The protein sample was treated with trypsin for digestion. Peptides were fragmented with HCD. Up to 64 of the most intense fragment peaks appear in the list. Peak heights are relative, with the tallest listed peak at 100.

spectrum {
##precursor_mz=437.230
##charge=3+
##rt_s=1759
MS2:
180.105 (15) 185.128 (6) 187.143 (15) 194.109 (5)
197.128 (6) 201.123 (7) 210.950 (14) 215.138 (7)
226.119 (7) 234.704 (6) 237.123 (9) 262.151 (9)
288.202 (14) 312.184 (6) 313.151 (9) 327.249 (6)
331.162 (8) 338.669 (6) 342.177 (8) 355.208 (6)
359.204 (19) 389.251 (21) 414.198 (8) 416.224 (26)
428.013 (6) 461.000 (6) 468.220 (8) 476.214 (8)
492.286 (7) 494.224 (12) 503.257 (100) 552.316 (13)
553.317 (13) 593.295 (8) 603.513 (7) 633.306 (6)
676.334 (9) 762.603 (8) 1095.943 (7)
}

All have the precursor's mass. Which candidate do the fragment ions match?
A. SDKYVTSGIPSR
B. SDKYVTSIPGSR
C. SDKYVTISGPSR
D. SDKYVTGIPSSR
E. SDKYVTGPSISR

The answer is SDKYVTISGPSR, option C.

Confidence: confident, 99%
Assignments: y2 262.151, y3 359.204, y3^2+ 180.105, y4 416.224, y5 503.257, b3 331.162, b4 494.224, b5 593.295, y3-NH3 342.177, b3-H2O 313.151, b4-H2O 476.214, b6-H2O 676.334, b6-H2O^2+ 338.669, int(TI-CO) 187.143, int(TI-H2O) 197.128, int(VT) 201.123, int(TI) 215.138